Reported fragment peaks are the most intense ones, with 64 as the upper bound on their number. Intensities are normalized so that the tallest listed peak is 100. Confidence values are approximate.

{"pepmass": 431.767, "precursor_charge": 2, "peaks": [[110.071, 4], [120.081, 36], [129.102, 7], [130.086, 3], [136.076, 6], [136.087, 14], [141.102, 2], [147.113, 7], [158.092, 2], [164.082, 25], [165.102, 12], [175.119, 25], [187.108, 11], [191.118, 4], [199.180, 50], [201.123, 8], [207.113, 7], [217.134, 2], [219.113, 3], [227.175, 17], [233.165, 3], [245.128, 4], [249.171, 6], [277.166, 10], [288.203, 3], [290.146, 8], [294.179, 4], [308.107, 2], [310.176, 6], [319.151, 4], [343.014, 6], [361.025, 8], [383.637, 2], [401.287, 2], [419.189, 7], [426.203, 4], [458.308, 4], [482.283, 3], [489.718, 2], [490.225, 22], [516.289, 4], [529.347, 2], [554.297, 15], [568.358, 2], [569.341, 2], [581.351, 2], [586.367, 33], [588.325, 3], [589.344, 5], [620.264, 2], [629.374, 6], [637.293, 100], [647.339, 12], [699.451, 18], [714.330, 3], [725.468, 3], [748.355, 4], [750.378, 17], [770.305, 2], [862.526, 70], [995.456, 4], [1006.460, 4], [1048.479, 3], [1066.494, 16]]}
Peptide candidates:
1. (+26.02)-HIQLAVR (prob. 80%)
Measured neutral mass: 861.519 Da
Fragment ions: {"y1": 175.119, "y4": 458.308, "y5": 586.367, "y6": 699.451, "b1": 164.082, "b2": 277.166, "b5": 589.344, "y1-NH3": 158.092, "y5-NH3": 569.341, "a1": 136.087, "a2": 249.171, "p": 862.526, "imm(H)": 110.071}

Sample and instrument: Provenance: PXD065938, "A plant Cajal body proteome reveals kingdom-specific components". organism=Nicotiana benthamiana. Conditions of this sample: material: leaf nuclear fractions and isolated Cajal bodies; extract: fluorescence-activated sorted nuclei and particles, crosslink reversed; method: label-free, Orbitrap Exploris 480, top20 HCD; pooled peak list. Protease used: trypsin. Fragment peaks have been charge-reduced to 1+ wherever their charge could be determined.